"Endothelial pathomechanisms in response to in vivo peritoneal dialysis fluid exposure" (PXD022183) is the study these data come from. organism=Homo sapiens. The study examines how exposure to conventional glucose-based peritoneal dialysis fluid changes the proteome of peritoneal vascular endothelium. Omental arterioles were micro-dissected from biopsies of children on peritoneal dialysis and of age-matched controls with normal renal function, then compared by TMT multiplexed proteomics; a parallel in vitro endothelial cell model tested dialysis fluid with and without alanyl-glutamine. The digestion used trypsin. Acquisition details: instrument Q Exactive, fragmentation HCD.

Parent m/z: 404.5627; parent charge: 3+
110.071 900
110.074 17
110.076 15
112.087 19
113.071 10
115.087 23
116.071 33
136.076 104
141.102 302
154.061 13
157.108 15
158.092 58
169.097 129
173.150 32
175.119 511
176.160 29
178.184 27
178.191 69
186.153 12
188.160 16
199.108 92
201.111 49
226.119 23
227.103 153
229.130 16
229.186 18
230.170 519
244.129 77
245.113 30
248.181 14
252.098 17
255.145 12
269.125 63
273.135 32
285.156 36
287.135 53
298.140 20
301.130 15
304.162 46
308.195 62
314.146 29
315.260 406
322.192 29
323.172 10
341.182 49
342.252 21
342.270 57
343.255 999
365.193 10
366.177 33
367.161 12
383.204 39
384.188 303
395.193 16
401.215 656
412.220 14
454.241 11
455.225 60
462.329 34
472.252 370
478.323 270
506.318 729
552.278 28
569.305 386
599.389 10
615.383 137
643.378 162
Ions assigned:
175.119: y1
304.162: y2
401.215: y3
201.111: y3(2+)
472.252: y4
569.305: y5
285.156: y5(2+)
343.255: b1
506.318: b2
643.378: b3
322.192: b3(2+)
157.108: y1-H2O
158.092: y1-NH3
287.135: y2-NH3
383.204: y3-H2O
384.188: y3-NH3
454.241: y4-H2O
455.225: y4-NH3
552.278: y5-NH3
315.260: a1
478.323: a2
615.383: a3
141.102: internal-PA-CO
169.097: internal-PA
199.108: internal-PE-CO
227.103: internal-PE
273.135: internal-YH-CO
298.140: internal-APE
301.130: internal-YH
395.193: internal-PAPE
110.071: Imm-H
112.087: Imm-R-NH3
136.076: Imm-Y
230.170: whole tag
Call: [TMT6plex]-LYHPAPER (secure)
Modified residues: a TMT 6/10/11-plex tag on the N-terminus | Precursor error: +0.1 ppm | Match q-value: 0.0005 | From protein: UPF0598 protein C8orf82 (C8orf82, Q6P1X6) | Protein's organism: Homo sapiens | Neutral mass: 1210.666 Da